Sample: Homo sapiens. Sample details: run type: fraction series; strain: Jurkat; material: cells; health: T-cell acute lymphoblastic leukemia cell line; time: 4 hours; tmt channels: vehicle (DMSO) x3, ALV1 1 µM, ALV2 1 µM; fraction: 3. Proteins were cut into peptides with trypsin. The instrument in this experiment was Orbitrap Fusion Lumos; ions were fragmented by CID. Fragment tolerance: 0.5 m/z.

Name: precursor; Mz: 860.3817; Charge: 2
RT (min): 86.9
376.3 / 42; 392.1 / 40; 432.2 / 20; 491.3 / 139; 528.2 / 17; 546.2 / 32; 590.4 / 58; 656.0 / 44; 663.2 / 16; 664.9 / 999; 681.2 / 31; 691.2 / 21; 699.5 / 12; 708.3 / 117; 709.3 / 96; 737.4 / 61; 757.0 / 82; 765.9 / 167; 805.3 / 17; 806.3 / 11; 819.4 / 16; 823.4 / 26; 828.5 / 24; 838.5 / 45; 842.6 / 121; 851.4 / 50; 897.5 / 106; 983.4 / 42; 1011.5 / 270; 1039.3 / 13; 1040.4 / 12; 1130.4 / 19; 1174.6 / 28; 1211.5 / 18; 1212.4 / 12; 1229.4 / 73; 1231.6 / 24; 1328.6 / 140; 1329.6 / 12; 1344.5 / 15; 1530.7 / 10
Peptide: (+42.01)-M(+15.99)DSPGYNC(+57.02)FVDK(+229.16) - 0.99
Mods: acetylation on the N-terminus, oxidation on M1, carbamidomethylation on C8 and a TMT 6/10/11-plex tag on K12 | Molecular formula: C71[13C]4H111N16[15N]O25S2 | Calculated mass: 1718.7483 Da | Matched intensity: 90% | Bond coverage: 11 of 11 | Source protein: TBC1 domain family member 24 (TBC1D24, Q9ULP9) | Location: 1-12 | Neutral mass: 1718.749 Da | Order taken from the database: none
Marked peaks:
376.3 / 42 y1; 392.1 / 40 b3; 432.2 / 20 unknown; 491.3 / 139 y2; 528.2 / 17 b5-H2O; 546.2 / 32 b5; 590.4 / 58 y3; 656.0 / 44 y9-H2O²⁺; 663.2 / 16 unknown; 664.9 / 999 y9²⁺; 681.2 / 31 a6; 691.2 / 21 b6-H2O; 699.5 / 12 unknown; 708.3 / 117 y10²⁺; 709.3 / 96 b6; 737.4 / 61 y4; 757.0 / 82 y11-H2O²⁺; 765.9 / 167 y11²⁺; 805.3 / 17 b7-H2O; 806.3 / 11 unknown; 819.4 / 16 unknown; 823.4 / 26 b7; 828.5 / 24 unknown; 838.5 / 45 unknown; 842.6 / 121 unknown; 851.4 / 50 precursor-H2O²⁺; 897.5 / 106 y5; 983.4 / 42 b8; 1011.5 / 270 y6; 1039.3 / 13 unknown; 1040.4 / 12 unknown; 1130.4 / 19 b9; 1174.6 / 28 y7; 1211.5 / 18 b10-H2O; 1212.4 / 12 unknown; 1229.4 / 73 b10; 1231.6 / 24 y8; 1328.6 / 140 y9; 1329.6 / 12 y9 13C; 1344.5 / 15 b11; 1530.7 / 10 unknown